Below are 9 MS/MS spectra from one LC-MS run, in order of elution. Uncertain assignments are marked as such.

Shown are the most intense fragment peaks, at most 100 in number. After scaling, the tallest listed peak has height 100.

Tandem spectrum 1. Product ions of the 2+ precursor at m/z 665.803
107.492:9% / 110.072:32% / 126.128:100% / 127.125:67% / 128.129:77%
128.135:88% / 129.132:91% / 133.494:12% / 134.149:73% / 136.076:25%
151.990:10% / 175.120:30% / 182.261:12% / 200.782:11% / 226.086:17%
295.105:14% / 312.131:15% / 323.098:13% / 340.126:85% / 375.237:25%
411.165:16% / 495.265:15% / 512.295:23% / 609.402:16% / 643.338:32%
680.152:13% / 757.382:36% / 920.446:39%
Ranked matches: {"Q(-17.03)NNAYNMHSIR": "low", "QNN(-17.03)AYNMHSIR": "very low", "QN(-17.03)NAYNMHSIR": "very low"}
Too few site-determining ions to place the modification firmly.
Fragment ions, taking the likeliest candidate:
110.072  imm. H
136.076  imm. Y
175.120  y1
226.086  b2
312.131  a3
323.098  b3-NH3
340.126  b3
375.237  y3
411.165  b4
495.265  y4-NH3
512.295  y4
643.338  y5
757.382  y6
920.446  y7

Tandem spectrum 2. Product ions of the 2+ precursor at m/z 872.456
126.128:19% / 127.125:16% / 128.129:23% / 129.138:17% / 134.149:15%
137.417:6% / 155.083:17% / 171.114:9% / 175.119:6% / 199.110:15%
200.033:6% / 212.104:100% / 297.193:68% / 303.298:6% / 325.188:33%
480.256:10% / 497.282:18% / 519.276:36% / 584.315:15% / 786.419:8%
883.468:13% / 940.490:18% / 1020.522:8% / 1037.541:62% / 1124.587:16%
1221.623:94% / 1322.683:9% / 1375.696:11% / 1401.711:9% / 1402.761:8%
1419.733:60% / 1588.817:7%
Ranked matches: {"PGGLPTPSPGPTTSPGPAR": "high"}
Fragment ions:
155.083  b2
171.114  internal-GL
175.119  y1
199.110  internal-PT
212.104  b3
297.193  a4
325.188  b4
480.256  y5-NH3
497.282  y5
519.276  y11^2+
584.315  y6
786.419  y8
883.468  y9
940.490  y10
1020.522  y11-NH3
1037.541  y11
1124.587  y12
1221.623  y13
1322.683  y14
1401.711  b16
1419.733  y15

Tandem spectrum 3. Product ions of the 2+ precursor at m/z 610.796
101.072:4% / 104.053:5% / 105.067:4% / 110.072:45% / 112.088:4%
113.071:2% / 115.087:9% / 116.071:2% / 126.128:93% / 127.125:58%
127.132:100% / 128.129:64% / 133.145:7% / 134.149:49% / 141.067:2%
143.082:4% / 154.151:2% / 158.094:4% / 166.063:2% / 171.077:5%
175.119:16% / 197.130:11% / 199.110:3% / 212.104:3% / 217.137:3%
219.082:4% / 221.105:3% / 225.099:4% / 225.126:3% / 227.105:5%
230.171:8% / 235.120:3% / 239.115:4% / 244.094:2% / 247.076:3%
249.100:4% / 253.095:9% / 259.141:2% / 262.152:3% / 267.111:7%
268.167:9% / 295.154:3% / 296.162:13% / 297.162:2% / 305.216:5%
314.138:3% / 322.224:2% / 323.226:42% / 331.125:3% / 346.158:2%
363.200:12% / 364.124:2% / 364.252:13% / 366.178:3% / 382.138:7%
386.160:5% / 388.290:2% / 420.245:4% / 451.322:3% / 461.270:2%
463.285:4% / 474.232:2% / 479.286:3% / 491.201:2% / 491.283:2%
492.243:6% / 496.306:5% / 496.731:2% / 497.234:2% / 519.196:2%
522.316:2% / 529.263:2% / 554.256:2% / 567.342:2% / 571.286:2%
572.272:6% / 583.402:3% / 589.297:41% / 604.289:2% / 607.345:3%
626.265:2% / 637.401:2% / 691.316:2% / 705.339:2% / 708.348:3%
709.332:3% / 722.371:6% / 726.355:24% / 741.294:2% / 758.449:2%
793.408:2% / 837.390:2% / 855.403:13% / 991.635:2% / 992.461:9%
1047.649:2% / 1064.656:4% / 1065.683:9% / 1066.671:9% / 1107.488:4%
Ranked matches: {"IDHEHPESTR": "fairly high"}
Fragment ions:
110.072  imm. H
112.088  imm. R-NH3
158.094  y1-NH3
175.119  y1
259.141  y2-NH3
295.154  y5^2+
314.138  internal-PES
363.200  y3
364.124  internal-DHE-H2O
366.178  b3
382.138  internal-DHE
474.232  y4-H2O
492.243  y4
496.731  y8^2+
497.234  y8^2+ iso1
519.196  internal-DHEH
571.286  y5-H2O
572.272  y5-NH3
589.297  y5
708.348  y6-H2O
709.332  y6-NH3
726.355  y6
837.390  y7-H2O
855.403  y7
992.461  y8
1107.488  y9

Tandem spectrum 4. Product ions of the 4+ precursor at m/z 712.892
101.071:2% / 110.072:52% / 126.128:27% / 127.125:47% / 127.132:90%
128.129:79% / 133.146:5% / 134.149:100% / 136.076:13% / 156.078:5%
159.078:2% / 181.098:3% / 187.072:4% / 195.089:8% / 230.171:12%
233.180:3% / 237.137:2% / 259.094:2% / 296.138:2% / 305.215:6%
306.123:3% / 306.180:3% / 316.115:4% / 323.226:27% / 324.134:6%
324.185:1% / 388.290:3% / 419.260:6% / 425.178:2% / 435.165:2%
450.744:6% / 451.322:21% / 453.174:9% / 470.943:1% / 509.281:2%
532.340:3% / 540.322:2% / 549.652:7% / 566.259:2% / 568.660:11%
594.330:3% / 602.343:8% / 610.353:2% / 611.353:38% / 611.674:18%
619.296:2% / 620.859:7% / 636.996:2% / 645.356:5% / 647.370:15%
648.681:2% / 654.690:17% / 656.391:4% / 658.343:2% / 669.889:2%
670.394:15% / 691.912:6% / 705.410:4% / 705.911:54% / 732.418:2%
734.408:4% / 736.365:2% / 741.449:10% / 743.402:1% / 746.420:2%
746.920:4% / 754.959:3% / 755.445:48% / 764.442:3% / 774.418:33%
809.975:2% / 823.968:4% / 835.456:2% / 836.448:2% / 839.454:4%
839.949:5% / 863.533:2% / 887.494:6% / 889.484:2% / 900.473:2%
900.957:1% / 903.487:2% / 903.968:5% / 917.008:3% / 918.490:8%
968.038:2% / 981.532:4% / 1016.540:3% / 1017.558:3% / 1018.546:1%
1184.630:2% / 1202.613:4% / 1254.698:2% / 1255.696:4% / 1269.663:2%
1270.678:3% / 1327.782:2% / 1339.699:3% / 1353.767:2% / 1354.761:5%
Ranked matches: unidentified

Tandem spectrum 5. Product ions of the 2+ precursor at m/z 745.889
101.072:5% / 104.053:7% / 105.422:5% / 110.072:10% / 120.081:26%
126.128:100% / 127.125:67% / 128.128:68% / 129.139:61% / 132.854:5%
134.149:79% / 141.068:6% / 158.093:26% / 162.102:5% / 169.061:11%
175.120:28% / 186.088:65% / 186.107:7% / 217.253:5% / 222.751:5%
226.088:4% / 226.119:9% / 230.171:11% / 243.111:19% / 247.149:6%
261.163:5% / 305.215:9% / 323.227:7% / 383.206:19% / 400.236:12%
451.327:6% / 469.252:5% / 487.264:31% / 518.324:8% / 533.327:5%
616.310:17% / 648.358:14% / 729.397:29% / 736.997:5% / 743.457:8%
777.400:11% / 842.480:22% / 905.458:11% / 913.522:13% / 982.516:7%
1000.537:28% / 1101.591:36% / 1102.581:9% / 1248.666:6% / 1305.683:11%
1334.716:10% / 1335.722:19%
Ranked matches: {"NAGFTSALLESPQR": "high"}
Fragment ions:
101.072  imm. Q
120.081  imm. F
158.093  a2
169.061  b2-NH3
175.120  y1
186.088  b2
226.119  internal-PQ
243.111  b3
383.206  y3-NH3
400.236  y3
469.252  y4-H2O
487.264  y4
616.310  y5
729.397  y6
842.480  y7
913.522  y8
1000.537  y9
1101.591  y10
1248.666  y11
1305.683  y12

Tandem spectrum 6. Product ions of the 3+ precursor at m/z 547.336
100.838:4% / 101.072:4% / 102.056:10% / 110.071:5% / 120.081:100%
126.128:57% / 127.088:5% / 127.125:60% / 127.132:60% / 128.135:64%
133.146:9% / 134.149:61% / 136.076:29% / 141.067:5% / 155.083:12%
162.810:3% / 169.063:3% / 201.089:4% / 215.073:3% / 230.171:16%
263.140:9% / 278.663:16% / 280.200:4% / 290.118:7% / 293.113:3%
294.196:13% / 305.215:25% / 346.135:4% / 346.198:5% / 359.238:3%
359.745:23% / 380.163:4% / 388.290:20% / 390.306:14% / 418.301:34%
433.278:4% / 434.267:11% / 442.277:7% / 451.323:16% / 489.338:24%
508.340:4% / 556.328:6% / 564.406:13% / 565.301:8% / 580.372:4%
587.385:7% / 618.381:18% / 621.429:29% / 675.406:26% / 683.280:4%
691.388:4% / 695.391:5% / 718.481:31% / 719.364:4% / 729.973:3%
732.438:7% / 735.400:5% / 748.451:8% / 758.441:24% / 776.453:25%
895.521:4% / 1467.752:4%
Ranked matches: no peptide assigned

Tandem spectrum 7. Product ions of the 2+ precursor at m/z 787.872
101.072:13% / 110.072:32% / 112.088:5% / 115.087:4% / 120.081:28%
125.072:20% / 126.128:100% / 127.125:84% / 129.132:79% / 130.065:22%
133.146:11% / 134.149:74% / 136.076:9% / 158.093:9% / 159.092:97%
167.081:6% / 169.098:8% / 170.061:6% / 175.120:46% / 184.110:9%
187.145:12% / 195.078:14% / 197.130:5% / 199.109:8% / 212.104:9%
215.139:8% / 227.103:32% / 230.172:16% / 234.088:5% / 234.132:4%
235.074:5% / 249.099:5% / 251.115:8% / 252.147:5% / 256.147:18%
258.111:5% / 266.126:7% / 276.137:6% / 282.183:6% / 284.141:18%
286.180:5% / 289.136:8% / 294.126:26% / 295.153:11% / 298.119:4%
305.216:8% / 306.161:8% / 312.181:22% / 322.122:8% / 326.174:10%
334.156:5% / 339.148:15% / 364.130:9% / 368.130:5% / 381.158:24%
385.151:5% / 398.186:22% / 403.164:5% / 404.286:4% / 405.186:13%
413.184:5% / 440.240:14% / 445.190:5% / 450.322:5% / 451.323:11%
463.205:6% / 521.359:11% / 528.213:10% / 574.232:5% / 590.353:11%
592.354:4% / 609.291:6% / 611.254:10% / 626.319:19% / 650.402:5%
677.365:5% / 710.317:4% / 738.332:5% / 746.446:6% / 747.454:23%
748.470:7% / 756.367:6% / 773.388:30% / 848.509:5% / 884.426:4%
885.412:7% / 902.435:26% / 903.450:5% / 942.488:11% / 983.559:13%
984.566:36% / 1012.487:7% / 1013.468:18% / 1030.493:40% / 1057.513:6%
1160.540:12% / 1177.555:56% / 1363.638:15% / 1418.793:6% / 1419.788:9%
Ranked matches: {"NPWFQEFWQHR": "high"}
Fragment ions:
101.072  imm. Q
110.072  imm. H
112.088  imm. R-NH3
120.081  imm. F
158.093  y1-NH3
159.092  imm. W
175.120  y1
184.110  a2
195.078  b2-NH3
212.104  b2
295.153  y2-NH3
312.181  y2
381.158  b3-NH3
398.186  b3
440.240  y3
609.291  y4-NH3
626.319  y4
756.367  y5-NH3
773.388  y5
884.426  y6-H2O
885.412  y6-NH3
902.435  y6
1012.487  y7-H2O
1013.468  y7-NH3
1030.493  y7
1160.540  y8-NH3
1177.555  y8
1363.638  y9

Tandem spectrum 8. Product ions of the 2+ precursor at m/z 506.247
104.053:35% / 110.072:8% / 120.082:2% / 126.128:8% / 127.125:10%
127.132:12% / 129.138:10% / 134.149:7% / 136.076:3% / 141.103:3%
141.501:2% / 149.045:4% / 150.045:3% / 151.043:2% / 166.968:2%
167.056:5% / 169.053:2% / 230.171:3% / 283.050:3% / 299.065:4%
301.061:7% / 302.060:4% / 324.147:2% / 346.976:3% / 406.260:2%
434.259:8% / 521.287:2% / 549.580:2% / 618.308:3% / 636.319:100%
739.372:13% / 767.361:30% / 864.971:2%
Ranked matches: unknown

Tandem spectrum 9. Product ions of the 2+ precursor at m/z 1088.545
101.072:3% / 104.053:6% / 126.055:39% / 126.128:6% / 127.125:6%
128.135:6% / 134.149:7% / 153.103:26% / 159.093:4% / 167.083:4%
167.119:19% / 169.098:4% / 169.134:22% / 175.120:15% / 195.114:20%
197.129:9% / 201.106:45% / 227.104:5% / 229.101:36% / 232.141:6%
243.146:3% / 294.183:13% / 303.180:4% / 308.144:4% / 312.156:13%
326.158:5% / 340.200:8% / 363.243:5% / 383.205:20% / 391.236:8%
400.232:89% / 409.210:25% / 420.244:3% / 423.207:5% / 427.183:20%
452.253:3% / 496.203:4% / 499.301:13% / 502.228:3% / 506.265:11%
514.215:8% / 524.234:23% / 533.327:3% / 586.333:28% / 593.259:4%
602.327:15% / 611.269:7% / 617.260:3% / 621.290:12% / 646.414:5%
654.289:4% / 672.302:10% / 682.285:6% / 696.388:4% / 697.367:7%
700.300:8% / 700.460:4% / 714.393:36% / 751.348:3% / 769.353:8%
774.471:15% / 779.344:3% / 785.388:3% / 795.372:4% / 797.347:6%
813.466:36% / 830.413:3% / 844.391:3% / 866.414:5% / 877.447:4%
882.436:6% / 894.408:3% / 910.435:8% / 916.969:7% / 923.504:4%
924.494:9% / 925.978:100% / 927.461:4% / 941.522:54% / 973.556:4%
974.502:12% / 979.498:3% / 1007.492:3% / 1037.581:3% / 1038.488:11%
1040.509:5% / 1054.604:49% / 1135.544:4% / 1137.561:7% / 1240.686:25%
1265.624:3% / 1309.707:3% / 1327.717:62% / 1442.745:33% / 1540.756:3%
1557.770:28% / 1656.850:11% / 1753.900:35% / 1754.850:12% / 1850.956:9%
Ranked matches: {"PMPPPVDDSWLQVQSVPAGR": "medium", "MPPPPVDDSWLQVQSVPAGR": "very low"}
These differ by one swap of neighbours.
Fragment ions, taking the likeliest candidate:
101.072  imm. Q
104.053  imm. M
159.093  imm. W
167.119  internal-PP-CO
169.098  internal-PA
169.134  internal-PV-CO
175.120  y1
195.114  internal-PP
197.129  internal-PV
201.106  a2
229.101  b2
232.141  y2
294.183  internal-PPV
303.180  y3
308.144  b3-H2O
312.156  internal-PVD
326.158  b3
383.205  y4-NH3
391.236  internal-PPPV
400.232  y4
409.210  internal-PPVD
423.207  b4
427.183  internal-PVDD
499.301  y5
502.228  internal-DSWL
506.265  internal-PPPVD
514.215  internal-PVDDS
524.234  internal-PPVDD
586.333  y6
611.269  internal-PPVDDS
621.290  internal-PPPVDD
696.388  y7-H2O
697.367  y7-NH3
700.300  internal-PVDDSW
714.393  y7
813.466  y8
877.447  y16^2+
916.969  y17-H2O^2+
923.504  y9-H2O
924.494  y9-NH3
925.978  y17^2+
941.522  y9
974.502  y18^2+
1037.581  y10-NH3
1054.604  y10
1240.686  y11
1309.707  y12-H2O
1327.717  y12
1442.745  y13
1540.756  y14-NH3
1557.770  y14
1656.850  y15
1753.900  y16
1850.956  y17

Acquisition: Sample species: Mus musculus. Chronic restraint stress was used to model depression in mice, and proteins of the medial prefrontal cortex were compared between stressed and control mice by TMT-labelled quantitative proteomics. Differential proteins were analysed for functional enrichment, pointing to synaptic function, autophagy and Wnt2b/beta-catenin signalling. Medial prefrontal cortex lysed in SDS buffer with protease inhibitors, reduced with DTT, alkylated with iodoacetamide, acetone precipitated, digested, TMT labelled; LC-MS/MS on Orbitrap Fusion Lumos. Recorded for this sample: material: medial prefrontal cortex. Protein cleavage by trypsin. MS instrument: Orbitrap Fusion Lumos.